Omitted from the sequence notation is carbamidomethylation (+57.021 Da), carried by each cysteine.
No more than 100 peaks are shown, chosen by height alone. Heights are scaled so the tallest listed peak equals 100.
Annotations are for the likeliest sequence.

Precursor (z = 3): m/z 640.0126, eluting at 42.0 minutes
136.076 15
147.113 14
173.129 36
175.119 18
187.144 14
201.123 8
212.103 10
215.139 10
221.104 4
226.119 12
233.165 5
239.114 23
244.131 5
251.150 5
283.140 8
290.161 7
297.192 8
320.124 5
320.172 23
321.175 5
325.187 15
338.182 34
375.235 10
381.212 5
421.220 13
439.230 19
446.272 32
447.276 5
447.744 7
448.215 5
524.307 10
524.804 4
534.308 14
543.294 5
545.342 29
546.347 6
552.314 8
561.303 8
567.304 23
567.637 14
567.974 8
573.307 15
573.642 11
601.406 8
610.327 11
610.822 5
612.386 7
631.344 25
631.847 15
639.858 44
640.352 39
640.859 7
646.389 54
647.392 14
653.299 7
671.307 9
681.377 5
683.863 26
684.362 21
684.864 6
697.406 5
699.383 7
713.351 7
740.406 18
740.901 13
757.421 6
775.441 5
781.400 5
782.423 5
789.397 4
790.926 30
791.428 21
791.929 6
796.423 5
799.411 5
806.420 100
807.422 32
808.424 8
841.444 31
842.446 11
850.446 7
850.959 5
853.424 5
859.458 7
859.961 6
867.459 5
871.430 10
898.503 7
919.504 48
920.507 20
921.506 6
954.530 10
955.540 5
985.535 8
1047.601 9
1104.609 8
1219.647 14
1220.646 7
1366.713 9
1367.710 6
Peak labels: 175.12 is y_1; 375.24 is y_3; 446.27 is y_4; 545.34 is y_5; 646.39 is y_6; 806.42 is y_7; 919.50 is y_8; 1047.60 is y_9; 524.31 is y_9++; 1219.65 is y_11; 610.33 is y_11++; 1366.71 is y_12; 683.86 is y_12++; 740.41 is y_13++; 790.93 is y_14++; 859.46 is y_15++; 201.12 is b_2; 338.18 is b_3; 439.23 is b_4; 552.31 is b_5; 699.38 is b_6; 871.43 is b_8; 789.40 is y_7-NH3; 573.31 is y_10-NH3++; 850.45 is y_15-H2O++; 320.17 is b_3-H2O; 421.22 is b_4-H2O; 534.31 is b_5-H2O; 681.38 is b_6-H2O; 853.42 is b_8-H2O; 173.13 is a_2; 187.14 is int. TL-CO; 215.14 is int. TL; 221.10 is int. HT-H2O; 239.11 is int. HT; 244.13 is int. DK; 251.15 is int. LH; 320.12 is int. FGD; 321.18 is b_3-H2O isotope; 447.28 is y_4 isotope; 546.35 is y_5 isotope; 647.39 is y_6 isotope; 684.36 is y_12++ isotope; 684.86 is y_12++ 2nd isotope; 791.43 is y_14++ isotope; 791.93 is y_14++ 2nd isotope; 807.42 is y_7 isotope; 808.42 is y_7 2nd isotope; 859.96 is y_15++ isotope; 920.51 is y_8 isotope; 921.51 is y_8 2nd isotope; 1220.65 is y_11 isotope; 1367.71 is y_12 isotope
Putative peptide: SLHTLFGDKLCTVASLR, near certain, 99%
PTMs: only the fixed ones | Chemical formula: C84H140N24O25S | Error: +0.9 ppm | Matched intensity: 64% | Protein match: Albumin (ALB, A0A384C9B0) | Residues: 89-105 | Measured neutral mass: 1917.016 Da | Order taken from the database: S1-L2, G7-D8, S15-L16

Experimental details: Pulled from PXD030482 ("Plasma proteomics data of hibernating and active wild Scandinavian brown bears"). Taxon: Ursus arctos arctos. The sample: material: blood plasma (EDTA); extract: 50K MWCO filter permeate. For digestion, trypsin was used. Mass spectrometer Q Exactive HF, fragmentation HCD.